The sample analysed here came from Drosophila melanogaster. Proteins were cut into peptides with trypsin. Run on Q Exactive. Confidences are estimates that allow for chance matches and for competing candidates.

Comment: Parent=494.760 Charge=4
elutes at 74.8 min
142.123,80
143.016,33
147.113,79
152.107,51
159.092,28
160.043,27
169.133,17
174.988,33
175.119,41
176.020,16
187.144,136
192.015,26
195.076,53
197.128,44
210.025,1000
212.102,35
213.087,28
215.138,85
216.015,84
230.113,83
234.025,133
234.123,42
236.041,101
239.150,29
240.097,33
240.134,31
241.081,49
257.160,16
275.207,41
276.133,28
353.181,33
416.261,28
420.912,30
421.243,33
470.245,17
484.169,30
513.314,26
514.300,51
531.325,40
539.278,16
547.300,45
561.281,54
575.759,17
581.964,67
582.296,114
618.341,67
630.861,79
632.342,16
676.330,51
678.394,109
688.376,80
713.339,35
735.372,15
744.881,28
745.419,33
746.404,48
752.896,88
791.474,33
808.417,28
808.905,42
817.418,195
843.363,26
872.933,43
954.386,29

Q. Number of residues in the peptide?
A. The peptide is 16 residues long.

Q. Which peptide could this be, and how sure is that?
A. LTQEEDARNQLFQQKK
Reliability: 0.99
Could also be: none in contention

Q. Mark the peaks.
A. 147.113 is y1, 187.144 is a2, 197.128 is b2-18, 215.138 is b2, 275.207 is y2, 420.912 is y10^3, 421.243 is y10^3 M+1, 470.245 is int(ARNQ), 513.314 is y4-18, 514.300 is y4-17, 531.325 is y4, 630.861 is y10^2, 678.394 is y5, 688.376 is y11^2, 752.896 is y12^2, 791.474 is y6, 808.417 is y13-18^2, 808.905 is y13-17^2, 817.418 is y13^2, 872.933 is y14-17^2